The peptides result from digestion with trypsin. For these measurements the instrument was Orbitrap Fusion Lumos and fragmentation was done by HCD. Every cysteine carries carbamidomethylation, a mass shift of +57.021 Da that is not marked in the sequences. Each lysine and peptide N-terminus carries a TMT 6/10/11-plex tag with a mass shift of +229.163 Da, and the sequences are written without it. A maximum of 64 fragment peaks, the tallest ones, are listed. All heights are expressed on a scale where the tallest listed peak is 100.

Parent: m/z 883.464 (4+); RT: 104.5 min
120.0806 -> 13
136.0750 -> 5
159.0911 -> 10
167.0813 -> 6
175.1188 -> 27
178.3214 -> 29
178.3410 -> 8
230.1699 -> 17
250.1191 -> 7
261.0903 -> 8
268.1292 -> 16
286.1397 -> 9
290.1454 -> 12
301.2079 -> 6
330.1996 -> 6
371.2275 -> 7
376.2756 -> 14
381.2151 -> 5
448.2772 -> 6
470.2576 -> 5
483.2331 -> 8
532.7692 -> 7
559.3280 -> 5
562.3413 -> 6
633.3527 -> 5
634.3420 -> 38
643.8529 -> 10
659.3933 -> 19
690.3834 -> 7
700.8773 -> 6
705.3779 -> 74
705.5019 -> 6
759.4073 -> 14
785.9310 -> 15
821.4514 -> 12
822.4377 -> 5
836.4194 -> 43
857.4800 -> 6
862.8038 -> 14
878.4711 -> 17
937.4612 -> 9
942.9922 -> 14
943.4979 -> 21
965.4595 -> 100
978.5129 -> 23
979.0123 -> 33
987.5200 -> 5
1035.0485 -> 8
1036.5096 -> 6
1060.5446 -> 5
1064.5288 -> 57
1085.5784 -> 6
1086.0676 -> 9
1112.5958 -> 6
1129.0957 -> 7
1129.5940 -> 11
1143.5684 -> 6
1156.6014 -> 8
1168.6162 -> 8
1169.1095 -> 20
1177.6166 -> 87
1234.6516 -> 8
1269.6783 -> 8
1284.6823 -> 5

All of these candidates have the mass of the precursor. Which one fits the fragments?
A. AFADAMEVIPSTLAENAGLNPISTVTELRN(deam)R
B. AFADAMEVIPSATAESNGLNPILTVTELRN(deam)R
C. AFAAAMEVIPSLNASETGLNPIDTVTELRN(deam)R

A, namely AFADAMEVIPSTLAENAGLNPISTVTELRN(deam)R. Matches among the b and y ions: 21 for A, 13 for B and 5 for C.

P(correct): 0.98
Identified fragments: 120.0806 (F immonium), 175.1188 (y1), 230.1699 (cleaved tag), 261.0903 (internal ME), 268.1292 (internal PST-H2O), 286.1397 (internal PST), 290.1454 (y2), 301.2079 (b1), 448.2772 (b2), 470.2576 (internal PSTLA), 559.3280 (y4), 634.3420 (b4), 643.8529 (y11 2+), 700.8773 (y12 2+), 705.3779 (b5), 785.9310 (y14 2+), 821.4514 (y15 2+), 836.4194 (b6), 878.4711 (y16 2+), 937.4612 (a7), 942.9922 (y17 2+), 943.4979 (y17 2+ M+1), 965.4595 (b7), 978.5129 (y18 2+), 979.0123 (y18 2+ M+1), 1035.0485 (y19 2+), 1064.5288 (b8), 1085.5784 (y20 2+), 1129.0957 (y21 2+), 1129.5940 (y21 2+ M+1), 1168.6162 (y22-H2O 2+), 1169.1095 (y22-NH3 2+), 1177.6166 (b9), 1269.6783 (y11-NH3)